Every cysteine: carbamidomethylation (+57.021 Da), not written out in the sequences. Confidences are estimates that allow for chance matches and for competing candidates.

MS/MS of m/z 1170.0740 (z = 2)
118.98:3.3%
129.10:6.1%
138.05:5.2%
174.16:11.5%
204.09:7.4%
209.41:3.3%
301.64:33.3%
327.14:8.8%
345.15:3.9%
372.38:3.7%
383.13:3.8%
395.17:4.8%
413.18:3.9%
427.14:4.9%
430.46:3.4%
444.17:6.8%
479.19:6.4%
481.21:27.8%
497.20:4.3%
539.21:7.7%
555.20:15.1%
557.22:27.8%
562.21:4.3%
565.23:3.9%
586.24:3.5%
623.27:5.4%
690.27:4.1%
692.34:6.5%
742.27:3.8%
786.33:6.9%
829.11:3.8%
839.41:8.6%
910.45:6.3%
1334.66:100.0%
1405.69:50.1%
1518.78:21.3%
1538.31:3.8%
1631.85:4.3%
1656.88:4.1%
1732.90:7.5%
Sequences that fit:
1) QDAEYTLLAPVNNAFSDQ[+0.9840]TLK (80%)
Observed mass: 2338.133 Da
Fragment matches: 692.34 (y6), 839.41 (y7), 910.45 (y8), 1334.66 (y12), 1405.69 (y13), 1518.78 (y14), 1631.85 (y15), 1732.90 (y16), 444.17 (b4), 129.10 (y1-H2O), 427.14 (b4-NH3), 690.27 (b6-H2O)

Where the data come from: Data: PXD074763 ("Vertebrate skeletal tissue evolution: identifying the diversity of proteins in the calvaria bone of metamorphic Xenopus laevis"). Sample source (organism): Xenopus laevis. Recorded for this sample: material: calvaria bone (frontoparietal); time: stage NF60 (metamorphic tadpole). Proteolysis: trypsin. Spectra from Q Exactive HF-X. Multiply charged fragments may be listed at their singly charged m/z, since the data were charge-deconvoluted.